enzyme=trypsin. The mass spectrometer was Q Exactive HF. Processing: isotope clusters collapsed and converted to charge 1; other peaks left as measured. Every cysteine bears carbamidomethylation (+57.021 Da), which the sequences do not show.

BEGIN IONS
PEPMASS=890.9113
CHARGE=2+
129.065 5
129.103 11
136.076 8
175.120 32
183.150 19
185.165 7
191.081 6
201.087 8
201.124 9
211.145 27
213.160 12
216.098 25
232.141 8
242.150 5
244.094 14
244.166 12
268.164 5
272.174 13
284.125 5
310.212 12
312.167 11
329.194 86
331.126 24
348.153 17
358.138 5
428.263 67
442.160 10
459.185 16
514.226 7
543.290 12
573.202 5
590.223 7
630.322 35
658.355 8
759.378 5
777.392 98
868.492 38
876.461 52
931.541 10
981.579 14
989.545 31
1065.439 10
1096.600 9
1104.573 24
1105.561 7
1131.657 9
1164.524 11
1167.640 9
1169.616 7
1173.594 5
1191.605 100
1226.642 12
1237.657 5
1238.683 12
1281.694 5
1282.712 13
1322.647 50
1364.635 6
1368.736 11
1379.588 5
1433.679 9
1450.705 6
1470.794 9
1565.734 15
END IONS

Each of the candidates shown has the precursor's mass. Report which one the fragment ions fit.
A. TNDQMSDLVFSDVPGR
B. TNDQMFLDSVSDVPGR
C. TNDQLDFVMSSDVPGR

Choice A (TNDQMSDLVFSDVPGR). Matched b and y ions per candidate: 18 for A, 14 for B and 12 for C.

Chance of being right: 99%
Peaks accounted for: 175.12 [y1] | 232.14 [y2] | 329.19 [y3] | 428.26 [y4] | 543.29 [y5] | 630.32 [y6] | 777.39 [y7] | 876.46 [y8] | 989.55 [y9] | 1104.57 [y10] | 1191.61 [y11] | 1322.65 [y12] | 1450.71 [y13] | 1565.73 [y14] | 216.10 [b2] | 331.13 [b3] | 459.19 [b4] | 590.22 [b5] | 312.17 [y3-NH3] | 759.38 [y7-H2O] | 1173.59 [y11-H2O] | 1433.68 [y13-NH3] | 442.16 [b4-NH3] | 573.20 [b5-NH3] | 185.17 [internal LV-CO] | 213.16 [internal LV] | 244.09 [internal DQ] | 358.14 [internal NDQ]